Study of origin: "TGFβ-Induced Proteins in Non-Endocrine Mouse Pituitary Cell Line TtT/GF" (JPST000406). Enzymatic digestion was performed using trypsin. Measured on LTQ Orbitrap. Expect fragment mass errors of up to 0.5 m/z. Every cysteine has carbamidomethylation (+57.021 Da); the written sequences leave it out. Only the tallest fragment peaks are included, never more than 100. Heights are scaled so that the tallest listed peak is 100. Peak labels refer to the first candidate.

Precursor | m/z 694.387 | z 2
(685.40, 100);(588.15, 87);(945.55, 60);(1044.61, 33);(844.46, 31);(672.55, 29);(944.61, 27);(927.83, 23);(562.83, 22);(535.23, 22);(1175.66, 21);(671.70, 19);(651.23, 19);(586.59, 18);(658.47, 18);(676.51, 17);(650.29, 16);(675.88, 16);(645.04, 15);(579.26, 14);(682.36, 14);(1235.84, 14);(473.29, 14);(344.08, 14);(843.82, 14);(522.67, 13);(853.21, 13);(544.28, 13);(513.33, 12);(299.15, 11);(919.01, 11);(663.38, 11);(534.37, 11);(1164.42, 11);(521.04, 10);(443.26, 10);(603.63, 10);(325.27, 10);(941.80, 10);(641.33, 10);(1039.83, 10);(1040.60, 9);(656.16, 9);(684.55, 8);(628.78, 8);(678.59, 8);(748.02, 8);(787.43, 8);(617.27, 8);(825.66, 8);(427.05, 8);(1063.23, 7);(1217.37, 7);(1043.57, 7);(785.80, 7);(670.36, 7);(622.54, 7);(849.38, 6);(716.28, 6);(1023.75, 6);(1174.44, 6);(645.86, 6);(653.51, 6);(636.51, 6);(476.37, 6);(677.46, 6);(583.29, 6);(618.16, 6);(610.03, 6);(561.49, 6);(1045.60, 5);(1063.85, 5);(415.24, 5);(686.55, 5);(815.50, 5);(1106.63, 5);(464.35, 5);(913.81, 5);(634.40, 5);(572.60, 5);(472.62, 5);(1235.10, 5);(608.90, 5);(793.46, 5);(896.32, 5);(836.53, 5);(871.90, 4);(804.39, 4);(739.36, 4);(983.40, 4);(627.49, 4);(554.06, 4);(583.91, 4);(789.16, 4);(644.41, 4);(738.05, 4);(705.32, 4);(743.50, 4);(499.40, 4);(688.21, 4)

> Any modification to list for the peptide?
Yes, it is modified: a heavy SILAC label on K13.

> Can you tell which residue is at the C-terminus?
Lysine, written K.

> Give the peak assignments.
[(325.27, "y3 +TAK[Label:13C(6)]"), (535.23, "y5 +PI"), (672.55, "y6 +H"), (787.43, "y7 +D"), (844.46, "y8 +G"), (945.55, "y9 +T"), (473.29, "y9++"), (1044.61, "y10 +V"), (1175.66, "y11 +M"), (588.15, "y11++"), (645.04, "y12++ +I"), (344.08, "b3 +VIM"), (443.26, "b4 +V"), (544.28, "b5 +T"), (716.28, "b7 +GD"), (1235.84, "b12"), (583.29, "b6-H2O"), (415.24, "a4"), (685.40, "p-H2O++")]

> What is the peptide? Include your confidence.
VIMVTGDHPITAK[Label:13C(6)]
Confidence: 99%